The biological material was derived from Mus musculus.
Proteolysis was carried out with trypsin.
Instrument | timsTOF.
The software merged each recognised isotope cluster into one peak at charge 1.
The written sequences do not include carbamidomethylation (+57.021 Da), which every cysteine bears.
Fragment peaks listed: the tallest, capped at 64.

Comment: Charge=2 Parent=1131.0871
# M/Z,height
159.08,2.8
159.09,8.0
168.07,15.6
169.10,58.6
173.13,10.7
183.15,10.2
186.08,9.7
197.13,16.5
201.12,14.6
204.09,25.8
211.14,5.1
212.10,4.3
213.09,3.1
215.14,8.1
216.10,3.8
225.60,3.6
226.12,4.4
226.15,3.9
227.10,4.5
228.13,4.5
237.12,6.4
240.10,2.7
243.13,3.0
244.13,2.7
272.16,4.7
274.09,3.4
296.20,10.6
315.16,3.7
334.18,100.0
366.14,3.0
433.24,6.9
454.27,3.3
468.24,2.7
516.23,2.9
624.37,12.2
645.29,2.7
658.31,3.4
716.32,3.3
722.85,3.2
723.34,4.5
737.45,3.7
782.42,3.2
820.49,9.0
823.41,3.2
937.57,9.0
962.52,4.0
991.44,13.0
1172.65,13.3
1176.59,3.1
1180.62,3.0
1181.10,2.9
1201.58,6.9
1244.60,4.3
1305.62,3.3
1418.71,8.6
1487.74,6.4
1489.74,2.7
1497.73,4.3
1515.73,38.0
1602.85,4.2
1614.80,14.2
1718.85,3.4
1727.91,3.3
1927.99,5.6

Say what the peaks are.
y2 +AF: 237.12
y3 +P: 334.18
y4 +V: 433.24
b2 +SL: 201.12
b3 +A: 272.16
b5 +ED: 516.23
b9: 991.44
b11 +PI: 1201.58
b13^2+ +KD: 722.85
b14 +A: 1515.73
b15 +V: 1614.80
b16 +I: 1727.91
b18 +TV: 1927.99
b6-H2O: 645.29
b7-H2O: 716.32
b14-H2O: 1497.73
a2: 173.13
a14: 1487.74
PA internal: 169.10
PI-CO internal: 183.15
VP internal: 197.13
PI internal: 211.14
IT internal: 215.14
QP internal: 226.12
KD internal: 244.13
KDA internal: 315.16
PIKD internal: 454.27
EQPI internal: 468.24
PIKDAV internal: 624.37
b13^2+ isotope: 723.34

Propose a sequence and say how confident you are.
SLAEDFAEQPIKDAVITVPAF
Confidence in the match: 99%

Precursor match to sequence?
We calculate m/z 1131.0886, so the error is -1.4 ppm.